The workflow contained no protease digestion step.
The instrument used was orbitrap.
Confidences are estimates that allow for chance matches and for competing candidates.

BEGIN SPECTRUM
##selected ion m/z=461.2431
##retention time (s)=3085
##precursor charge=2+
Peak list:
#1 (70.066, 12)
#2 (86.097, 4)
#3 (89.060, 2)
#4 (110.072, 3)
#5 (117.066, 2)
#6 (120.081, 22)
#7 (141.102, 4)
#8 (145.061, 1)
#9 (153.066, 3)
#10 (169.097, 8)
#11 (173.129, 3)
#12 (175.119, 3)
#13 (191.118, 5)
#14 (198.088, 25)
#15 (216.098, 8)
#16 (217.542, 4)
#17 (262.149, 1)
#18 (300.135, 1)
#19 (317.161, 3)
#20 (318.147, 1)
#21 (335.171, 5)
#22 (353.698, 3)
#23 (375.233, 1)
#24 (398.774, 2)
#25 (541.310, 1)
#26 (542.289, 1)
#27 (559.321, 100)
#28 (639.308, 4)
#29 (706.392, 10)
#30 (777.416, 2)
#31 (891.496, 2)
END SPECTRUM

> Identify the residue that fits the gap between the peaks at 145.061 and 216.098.
The gap amounts to 71.037; the matching residue is alanine (A) at residue mass 71.037.

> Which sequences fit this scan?
1. GSAFPSISR | 99%

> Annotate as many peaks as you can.
- imm P, 70.066
- imm L/I, 86.097
- a2+, 117.066
- imm F, 120.081
- b2+, 145.061
- y1+, 175.119
- b3-H2O+, 198.088
- b3+, 216.098
- y2+, 262.149
- y6++, 353.698
- y3+, 375.233
- y5-H2O+, 541.310
- y5-NH3+, 542.289
- y5+, 559.321
- y6+, 706.392
- y7+, 777.416

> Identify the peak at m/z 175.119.
m/z 175.119 is identified as y1+, representing the last residue (R), charge 1+.

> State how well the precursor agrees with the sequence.
The calculated m/z equals 461.2431; accordingly, the error equals +0.1 ppm.

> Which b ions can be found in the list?
b2 and b3.